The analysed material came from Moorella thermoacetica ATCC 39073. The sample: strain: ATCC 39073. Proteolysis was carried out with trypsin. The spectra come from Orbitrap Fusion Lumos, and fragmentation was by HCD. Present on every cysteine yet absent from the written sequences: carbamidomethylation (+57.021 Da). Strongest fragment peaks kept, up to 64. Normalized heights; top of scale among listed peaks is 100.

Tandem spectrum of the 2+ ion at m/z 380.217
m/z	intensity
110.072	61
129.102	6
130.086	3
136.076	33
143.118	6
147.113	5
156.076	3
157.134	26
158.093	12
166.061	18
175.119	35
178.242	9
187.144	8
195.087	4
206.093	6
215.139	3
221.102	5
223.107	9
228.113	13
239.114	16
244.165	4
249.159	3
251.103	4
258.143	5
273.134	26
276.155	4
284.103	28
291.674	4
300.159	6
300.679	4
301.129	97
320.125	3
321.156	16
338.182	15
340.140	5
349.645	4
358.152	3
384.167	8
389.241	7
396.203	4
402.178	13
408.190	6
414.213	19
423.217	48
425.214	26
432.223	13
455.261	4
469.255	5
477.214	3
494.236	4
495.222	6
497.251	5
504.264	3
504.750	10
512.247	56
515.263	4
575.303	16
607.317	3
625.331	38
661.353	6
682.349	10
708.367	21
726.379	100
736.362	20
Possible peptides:
  AIADLEK [90%]
Chemical formula: C33H58N8O12
Theoretical neutral mass: 758.4174 Da
Cleavages seen: 5 of 6
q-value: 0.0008
Residues whose order the peaks leave open: A1-I2
Annotation:
  147.113 y1
  276.155 y2
  389.241 y3
  504.264 y4
  575.303 y5
  129.102 y1-H2O
  130.086 y1-NH3
  258.143 y2-H2O
  157.134 a2